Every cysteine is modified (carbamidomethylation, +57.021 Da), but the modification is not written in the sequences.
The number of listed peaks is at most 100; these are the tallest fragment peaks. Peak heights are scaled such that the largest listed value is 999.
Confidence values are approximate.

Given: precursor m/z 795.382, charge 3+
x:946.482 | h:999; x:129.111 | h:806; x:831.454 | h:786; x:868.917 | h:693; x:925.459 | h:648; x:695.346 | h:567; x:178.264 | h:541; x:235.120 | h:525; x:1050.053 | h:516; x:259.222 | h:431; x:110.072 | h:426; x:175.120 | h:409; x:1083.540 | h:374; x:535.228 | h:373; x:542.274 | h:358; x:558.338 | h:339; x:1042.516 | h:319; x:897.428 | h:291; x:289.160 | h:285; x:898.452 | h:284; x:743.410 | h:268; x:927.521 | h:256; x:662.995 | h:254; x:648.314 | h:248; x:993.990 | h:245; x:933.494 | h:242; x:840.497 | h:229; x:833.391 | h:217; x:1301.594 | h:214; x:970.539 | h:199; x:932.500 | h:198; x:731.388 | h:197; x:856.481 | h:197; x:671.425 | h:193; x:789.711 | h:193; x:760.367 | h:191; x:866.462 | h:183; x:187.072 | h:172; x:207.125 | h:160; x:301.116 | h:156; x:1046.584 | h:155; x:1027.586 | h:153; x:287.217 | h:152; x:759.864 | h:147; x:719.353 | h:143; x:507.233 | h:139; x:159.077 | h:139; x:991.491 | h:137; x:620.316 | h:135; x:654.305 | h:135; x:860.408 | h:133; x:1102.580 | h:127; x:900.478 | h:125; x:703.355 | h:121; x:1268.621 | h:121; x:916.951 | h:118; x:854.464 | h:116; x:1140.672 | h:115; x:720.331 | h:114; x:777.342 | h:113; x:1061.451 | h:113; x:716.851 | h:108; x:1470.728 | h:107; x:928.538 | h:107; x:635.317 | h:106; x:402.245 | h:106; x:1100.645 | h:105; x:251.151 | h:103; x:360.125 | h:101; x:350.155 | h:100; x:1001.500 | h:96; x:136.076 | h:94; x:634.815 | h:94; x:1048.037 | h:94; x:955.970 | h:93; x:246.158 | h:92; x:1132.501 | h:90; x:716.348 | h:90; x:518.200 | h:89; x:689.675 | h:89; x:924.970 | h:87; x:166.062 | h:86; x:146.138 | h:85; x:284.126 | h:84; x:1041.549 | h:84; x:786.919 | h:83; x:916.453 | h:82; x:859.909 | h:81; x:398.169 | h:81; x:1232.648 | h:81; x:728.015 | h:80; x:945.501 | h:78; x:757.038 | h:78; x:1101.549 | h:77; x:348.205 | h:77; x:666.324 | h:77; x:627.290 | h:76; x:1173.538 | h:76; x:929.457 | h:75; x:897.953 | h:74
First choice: DANPHLAFSYGQHN(deam)CIGAALAR
How sure: 0.99
Other possibilities: nothing close
Modifications: deamidation on N14 | Calculated mass: 2383.1128 Da | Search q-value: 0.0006 | Protein: Cytochrome p450 monooxygenase protein (RHE_PD00252, Q8KLD9) | Observed mass: 2383.124 Da
Peak labels: 110.072 imm(H); 136.076 imm(Y); 159.077 a2; 175.120 y1; 187.072 b2; 207.125 internal-PH-CO; 235.120 internal-PH; 246.158 y2; 251.151 internal-HL; 301.116 b3; 348.205 internal-PHL; 398.169 b4; 507.233 a5; 518.200 b5-NH3; 535.228 b5; 542.274 y10++; 558.338 y6; 620.316 a6; 634.815 y12++; 635.317 y12++ isotope; 648.314 b6; 671.425 y7; 695.346 y19+++; 716.348 y13++; 716.851 y13++ isotope; 719.353 b7; 757.038 y21+++; 759.864 y14++; 760.367 y14++ isotope; 777.342 b14++; 789.711 prec-NH3+++; 831.454 y8; 833.391 y15++; 859.909 y16-H2O++; 860.408 y16-NH3++; 868.917 y16++; 916.453 y17-H2O++; 916.951 y17-NH3++; 925.459 y17++; 929.457 y9-NH3; 946.482 y9; 993.990 y18++; 1042.516 y19++; 1083.540 y10; 1173.538 b11; 1268.621 y12; 1301.594 b12

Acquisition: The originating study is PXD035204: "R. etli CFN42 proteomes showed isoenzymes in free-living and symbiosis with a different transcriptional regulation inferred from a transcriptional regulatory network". The biological material was derived from Rhizobium etli CFN 42. Recorded for this sample: strain: CFN42; material: bacteroids from root nodules; setting: symbiosis with Phaseolus vulgaris; time: 18 days post-inoculation. The peptides result from digestion with trypsin. Tandem mass spectra were obtained on LTQ by means of HCD fragmentation.